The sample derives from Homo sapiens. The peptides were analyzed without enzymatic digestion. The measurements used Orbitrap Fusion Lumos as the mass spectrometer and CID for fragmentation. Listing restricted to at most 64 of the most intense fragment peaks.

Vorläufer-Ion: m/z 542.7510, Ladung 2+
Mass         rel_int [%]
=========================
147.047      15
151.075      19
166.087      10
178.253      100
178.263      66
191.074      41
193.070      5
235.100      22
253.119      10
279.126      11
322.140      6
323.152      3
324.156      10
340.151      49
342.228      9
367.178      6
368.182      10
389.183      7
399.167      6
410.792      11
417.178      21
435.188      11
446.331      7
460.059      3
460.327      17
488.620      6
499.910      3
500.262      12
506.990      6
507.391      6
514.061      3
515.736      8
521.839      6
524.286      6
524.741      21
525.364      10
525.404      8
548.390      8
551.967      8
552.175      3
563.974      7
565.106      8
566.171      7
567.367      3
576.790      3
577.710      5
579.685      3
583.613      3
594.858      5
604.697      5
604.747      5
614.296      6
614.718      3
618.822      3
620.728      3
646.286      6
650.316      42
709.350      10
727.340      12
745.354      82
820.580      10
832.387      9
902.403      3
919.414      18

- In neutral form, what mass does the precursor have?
  1083.487 Da, from (m/z − 1.00728) × 2.

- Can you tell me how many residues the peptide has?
  Residues: 10.

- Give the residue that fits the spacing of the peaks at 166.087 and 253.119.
  Gap of 87.032 observed, consistent with residue mass 87.032 for serine (S).

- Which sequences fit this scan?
  EASFPNVSSF (prob. 99%)

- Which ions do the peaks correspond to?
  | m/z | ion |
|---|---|
| 166.087 | y1 |
| 253.119 | y2 |
| 322.140 | y3-H2O |
| 340.151 | y3 |
| 417.178 | b4-H2O |
| 435.188 | b4 |
| 646.286 | b6 |
| 650.316 | y6 |
| 727.340 | b7-H2O |
| 745.354 | b7 |
| 832.387 | b8 |
| 919.414 | b9 |

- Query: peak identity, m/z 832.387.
  m/z 832.387: b8, the first 8 residues (EASFPNVS), charge 1+.